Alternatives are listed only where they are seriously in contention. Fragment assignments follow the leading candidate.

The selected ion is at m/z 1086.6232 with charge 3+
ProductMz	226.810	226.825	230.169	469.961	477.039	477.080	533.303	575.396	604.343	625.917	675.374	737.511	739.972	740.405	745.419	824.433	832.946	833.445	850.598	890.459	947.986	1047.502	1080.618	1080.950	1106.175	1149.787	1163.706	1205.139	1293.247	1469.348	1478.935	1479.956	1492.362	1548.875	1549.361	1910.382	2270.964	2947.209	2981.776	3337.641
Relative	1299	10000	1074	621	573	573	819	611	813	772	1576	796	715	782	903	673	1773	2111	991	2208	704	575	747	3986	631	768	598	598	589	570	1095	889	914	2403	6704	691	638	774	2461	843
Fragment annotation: {"y5": 533.303, "y6 +A": 604.343, "y7 +A": 675.374, "y10 +NEE": 1047.502, "y11++ +K[TMTpro]": 740.405, "y13++ +QG": 832.946, "y14++ +D": 890.459, "b1 +[TMTpro]-K[TMTpro]": 737.511, "b2 +I": 850.598, "b5 +SLV": 1149.787, "b5++": 575.396, "b6++ +T": 625.917, "b8 +LD": 1478.935, "b8++": 739.972, "b12++": 1106.175, "y13-NH3++": 824.433, "precursor-H2O+++": 1080.618, "precursor-NH3+++": 1080.950, "y13++ M+1": 833.445}
Best match: [TMTpro]-K[TMTpro]ISLVTLDDQGK[TMTpro]NEEAASAVTR
Assignment confidence: near certain, 99%
Other contenders: -
Modifications: a TMTpro tag on the N-terminus, a TMTpro tag on K1 and a TMTpro tag on K12; Calculated mass: 3256.8449 Da; Error: +0.9 ppm; Cleavages seen: 11 of 21; Source protein: Branched-chain amino acid ABC transporter, amino acid-binding protein (Bd3385, Q6MHZ9); Residues: 65-86; Species: Bdellovibrio bacteriovorus; Order not fixed by the main ion series: S3-V5, L7-D8, Q10-G11, N13-E15, S18-R22

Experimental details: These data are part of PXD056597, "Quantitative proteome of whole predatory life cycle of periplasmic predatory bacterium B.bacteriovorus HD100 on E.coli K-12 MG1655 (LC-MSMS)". Species: Bdellovibrio bacteriovorus HD100. Experimental condition: strain: HD100 and K-12 MG1655; material: cell pellet; genotype: wild type; medium: Ca/HEPES buffer. Peptides were generated by digestion with trypsin. Which instrument? Orbitrap Fusion Lumos.